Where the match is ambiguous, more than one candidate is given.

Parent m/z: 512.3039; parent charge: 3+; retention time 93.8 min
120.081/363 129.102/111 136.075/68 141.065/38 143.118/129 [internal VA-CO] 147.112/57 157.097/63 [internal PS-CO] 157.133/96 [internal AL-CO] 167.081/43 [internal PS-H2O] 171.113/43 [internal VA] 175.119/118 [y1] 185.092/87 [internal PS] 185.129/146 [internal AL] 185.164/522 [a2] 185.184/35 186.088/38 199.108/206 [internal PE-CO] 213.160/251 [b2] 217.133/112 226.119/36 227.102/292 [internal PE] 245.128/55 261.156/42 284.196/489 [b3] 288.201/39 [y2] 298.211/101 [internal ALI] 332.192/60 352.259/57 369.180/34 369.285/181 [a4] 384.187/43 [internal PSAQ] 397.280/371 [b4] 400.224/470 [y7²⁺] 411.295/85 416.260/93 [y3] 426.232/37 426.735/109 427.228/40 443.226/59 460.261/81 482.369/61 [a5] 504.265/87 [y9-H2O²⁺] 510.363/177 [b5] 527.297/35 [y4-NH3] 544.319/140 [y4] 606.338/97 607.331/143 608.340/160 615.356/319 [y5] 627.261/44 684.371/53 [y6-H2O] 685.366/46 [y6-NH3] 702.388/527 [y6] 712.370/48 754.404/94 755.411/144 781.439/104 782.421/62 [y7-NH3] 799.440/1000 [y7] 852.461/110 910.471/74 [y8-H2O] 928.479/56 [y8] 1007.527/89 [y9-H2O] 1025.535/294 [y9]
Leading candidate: LVALIPEPSAQQLR [confident]
Elemental formula: C69H119N19O20
Explained intensity: 73%
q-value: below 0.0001
Protein match: Apolipoprotein B-100 (APOB, P04114)
Peptide ends: one end was not made by the enzyme
Residues whose order the peaks leave open: L1-V2

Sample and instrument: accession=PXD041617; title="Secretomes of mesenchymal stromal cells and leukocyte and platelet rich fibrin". Organism(s): Homo sapiens. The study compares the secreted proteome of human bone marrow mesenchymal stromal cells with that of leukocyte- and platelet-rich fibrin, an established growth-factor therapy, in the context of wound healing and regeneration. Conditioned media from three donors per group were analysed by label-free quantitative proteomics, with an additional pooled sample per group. Recorded for this sample: material: L-PRF conditioned medium; extract: conditioned medium, 3 kDa ultrafiltration. Digestion protease: trypsin. Fragment spectra were generated by HCD and measured on LTQ Orbitrap Elite.